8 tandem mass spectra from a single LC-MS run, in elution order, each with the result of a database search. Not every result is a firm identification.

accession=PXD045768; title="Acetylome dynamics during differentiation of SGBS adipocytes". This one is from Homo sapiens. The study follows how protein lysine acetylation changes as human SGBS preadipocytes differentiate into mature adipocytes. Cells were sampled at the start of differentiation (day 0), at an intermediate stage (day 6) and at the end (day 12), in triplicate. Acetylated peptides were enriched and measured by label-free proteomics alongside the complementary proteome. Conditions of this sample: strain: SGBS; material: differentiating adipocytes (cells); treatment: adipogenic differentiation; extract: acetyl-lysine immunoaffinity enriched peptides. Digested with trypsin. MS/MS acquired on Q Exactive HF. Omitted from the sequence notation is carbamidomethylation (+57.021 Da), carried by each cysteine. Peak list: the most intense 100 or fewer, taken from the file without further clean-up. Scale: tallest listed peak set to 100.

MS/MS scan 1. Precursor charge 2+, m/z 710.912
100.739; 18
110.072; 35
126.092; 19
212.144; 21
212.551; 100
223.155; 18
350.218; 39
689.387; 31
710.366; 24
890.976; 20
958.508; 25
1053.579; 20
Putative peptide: VLHLTPAPAVSSTK
Confidence: 60%
Next best: something else (prob. 40%)
Marked peaks:
ion	m/z
b3	350.218
imm. H	110.072
y7	689.387
y10	958.508
y11-H2O	1053.579

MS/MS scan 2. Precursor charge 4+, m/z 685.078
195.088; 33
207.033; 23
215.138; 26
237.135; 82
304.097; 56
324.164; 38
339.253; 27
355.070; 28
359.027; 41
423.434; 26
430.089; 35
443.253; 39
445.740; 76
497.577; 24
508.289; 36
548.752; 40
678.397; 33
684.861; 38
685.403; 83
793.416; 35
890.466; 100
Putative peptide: VHSPSGAVEECHVSELEPDK[Acetyl]YAVR
Confidence: 90%
Molecular formula: C117H181N33O41S | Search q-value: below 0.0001
Marked peaks:
ion	m/z
y7	890.466
b2	237.135
y7^2	445.740
b3	324.164
y4	508.289
y6	793.416
y5	678.397

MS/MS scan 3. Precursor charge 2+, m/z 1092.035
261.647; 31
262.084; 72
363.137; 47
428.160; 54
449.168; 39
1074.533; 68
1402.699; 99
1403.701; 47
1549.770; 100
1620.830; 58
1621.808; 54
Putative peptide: TCTTVAFTQVNSEDK[Acetyl]GALAK
Confidence: 70%
Next best: TCTTVAFTQVNSEDKGALAK[Acetyl] (prob. 15%)
These differ only in where the modification sits.
Marked peaks for the leading candidate:
ion	m/z
y14	1549.770
y13	1402.699
b2	262.084
y10	1074.533
y15	1620.830
b3	363.137
y13+i	1403.701

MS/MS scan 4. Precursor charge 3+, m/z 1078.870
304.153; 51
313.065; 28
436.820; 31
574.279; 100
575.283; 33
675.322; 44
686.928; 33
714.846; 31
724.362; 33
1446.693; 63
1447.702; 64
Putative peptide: VQETGDIVISNAYVDLAPTSGTSAK[Acetyl]TPSEGGK
Confidence: 60%
Next best: something else (prob. 40%)
Marked peaks:
ion	m/z
y6	574.279
y15+i	1447.702
y15	1446.693
y7	675.322
y6+i	575.283
y15-H2O^2	714.846

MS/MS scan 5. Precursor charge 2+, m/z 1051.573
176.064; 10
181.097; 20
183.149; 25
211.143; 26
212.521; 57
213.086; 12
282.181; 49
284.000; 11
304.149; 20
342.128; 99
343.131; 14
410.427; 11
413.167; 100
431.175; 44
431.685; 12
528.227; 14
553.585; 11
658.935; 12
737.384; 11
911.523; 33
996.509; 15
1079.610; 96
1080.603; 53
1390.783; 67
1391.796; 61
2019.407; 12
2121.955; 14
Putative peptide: [Acetyl]-SETAPLAPTIPAPAEKTPVK[Acetyl]
Confidence: 85%
Next best: [Acetyl]-SETAPLAPTIPAPAEK[Acetyl]TPVK (prob. 5%)
These differ only in where the modification sits.
Molecular formula: C95H156N22O31
Marked peaks for the leading candidate:
ion	m/z
b4-H2O	413.167
b3-H2O	342.128
y10	1079.610
y13	1390.783
y13+i	1391.796
APL internal	282.181
b4	431.175
y8	911.523
PL internal	211.143
PL-CO internal	183.149
b3-H2O+i	343.131
b5	528.227

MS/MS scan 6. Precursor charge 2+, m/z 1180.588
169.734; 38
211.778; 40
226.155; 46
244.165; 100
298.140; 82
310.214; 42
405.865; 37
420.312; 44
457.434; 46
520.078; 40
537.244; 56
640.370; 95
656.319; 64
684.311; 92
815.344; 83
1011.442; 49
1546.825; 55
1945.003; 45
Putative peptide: LNDGHFMPVLGFGTYAPAEVPK
Confidence: 60%
Next best: something else (prob. 40%)
Marked peaks:
ion	m/z
y2	244.165
y6	640.370
b6	684.311
b7	815.344
PAE internal	298.140
b12-NH3^2	656.319
b5	537.244
y2-H2O	226.155
PVL internal	310.214

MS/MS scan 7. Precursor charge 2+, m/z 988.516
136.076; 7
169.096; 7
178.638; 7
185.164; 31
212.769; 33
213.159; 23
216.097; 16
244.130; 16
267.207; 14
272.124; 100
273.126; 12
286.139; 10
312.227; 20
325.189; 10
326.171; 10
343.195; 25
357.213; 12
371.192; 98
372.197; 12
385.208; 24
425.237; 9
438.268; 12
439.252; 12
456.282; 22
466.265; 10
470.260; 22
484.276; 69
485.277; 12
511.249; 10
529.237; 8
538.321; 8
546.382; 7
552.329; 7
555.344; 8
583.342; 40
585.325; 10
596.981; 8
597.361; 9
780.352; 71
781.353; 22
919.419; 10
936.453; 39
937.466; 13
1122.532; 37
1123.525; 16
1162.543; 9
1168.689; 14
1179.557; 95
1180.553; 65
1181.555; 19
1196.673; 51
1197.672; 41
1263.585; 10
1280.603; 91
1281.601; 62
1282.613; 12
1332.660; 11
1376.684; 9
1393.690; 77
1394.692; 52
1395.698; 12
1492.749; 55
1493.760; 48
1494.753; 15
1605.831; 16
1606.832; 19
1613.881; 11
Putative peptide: EK[Acetyl]AIVREM[Oxidation]CNVVWRK
Confidence: 45%
Next best: [Acetyl]-EKAIVREM[Oxidation]CNVVWRK (prob. 15%); something else (prob. 40%)
These differ only in where the modification sits.
Marked peaks for the leading candidate:
ion	m/z
b3	371.192
y10	1393.690
b4	484.276
y11	1492.749
y10+i	1394.692
y11+i	1493.760
b5	583.342
a3	343.195
a4	456.282
y12+i	1606.832
y12	1605.831
y11+2i	1494.753
b4+i	485.277
y10+2i	1395.698
b3+i	372.197
b4-H2O	466.265

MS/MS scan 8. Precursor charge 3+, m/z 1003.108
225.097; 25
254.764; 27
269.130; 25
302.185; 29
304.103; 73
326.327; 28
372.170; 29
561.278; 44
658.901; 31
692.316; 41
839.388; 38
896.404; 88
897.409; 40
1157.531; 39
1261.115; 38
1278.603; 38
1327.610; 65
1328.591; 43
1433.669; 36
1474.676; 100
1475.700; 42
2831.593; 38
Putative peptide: EGSGGGGGM[Oxidation]DDIFSHIFGGGLFGFMGNQSR
Confidence: 60%
Next best: something else (prob. 40%)
Marked peaks:
ion	m/z
y14	1474.676
y8	896.404
y13	1327.610
y5	561.278
y6	692.316
y8+i	897.409
y7	839.388
FSH internal	372.170
SH internal	225.097